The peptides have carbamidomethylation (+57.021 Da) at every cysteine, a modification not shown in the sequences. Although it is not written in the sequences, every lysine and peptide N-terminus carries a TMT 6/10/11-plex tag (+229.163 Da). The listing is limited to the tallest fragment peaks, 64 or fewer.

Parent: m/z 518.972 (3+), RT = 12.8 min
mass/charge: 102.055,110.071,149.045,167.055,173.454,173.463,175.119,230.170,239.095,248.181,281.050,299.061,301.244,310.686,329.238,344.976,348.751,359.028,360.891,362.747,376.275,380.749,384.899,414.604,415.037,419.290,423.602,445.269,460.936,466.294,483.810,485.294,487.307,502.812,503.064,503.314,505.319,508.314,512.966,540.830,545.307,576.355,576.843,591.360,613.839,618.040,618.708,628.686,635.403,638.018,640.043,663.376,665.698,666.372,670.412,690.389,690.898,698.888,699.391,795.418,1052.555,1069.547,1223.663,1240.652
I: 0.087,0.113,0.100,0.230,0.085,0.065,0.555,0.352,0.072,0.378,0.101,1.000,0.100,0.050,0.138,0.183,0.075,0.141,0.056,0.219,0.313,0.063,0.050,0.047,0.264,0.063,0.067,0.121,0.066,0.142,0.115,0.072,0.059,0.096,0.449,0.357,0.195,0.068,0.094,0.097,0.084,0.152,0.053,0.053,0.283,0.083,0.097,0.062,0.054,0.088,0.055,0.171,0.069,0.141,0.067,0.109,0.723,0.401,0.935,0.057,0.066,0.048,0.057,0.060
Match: VHAEEKLDR, probability 99%
Elemental formula: C62[13C]8H117N17[15N]2O20
Monoisotopic mass: 1553.8931 Da
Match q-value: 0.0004
Protein: Transforming acidic coiled-coil-containing protein 2 (TACC2, O95359)
Protein positions: 2879-2887
Species: Homo sapiens
Measured neutral mass: 1553.894 Da
Residues the ladder does not order: A3-E4, L7-D8
Assignments: y1 175.119; y4++ 380.749; y5++ 445.269; y7++ 545.307; y8++ 613.839; b1 329.238; b2 466.294; b4 666.372; b5 795.418; b6++ 576.843; b8++ 690.898; a1 301.244; precursor-H2O+++ 512.966; imm. E 102.055; imm. H 110.071; intact tag 230.170

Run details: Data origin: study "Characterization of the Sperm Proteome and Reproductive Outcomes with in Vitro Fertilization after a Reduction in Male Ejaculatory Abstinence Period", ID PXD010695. Taxonomy: Homo sapiens. Sample conditions: material: sperm from semen; clinical group: normal. Proteins were subjected to digestion with trypsin. Instrument used: Orbitrap Fusion. Fragmentation used: HCD.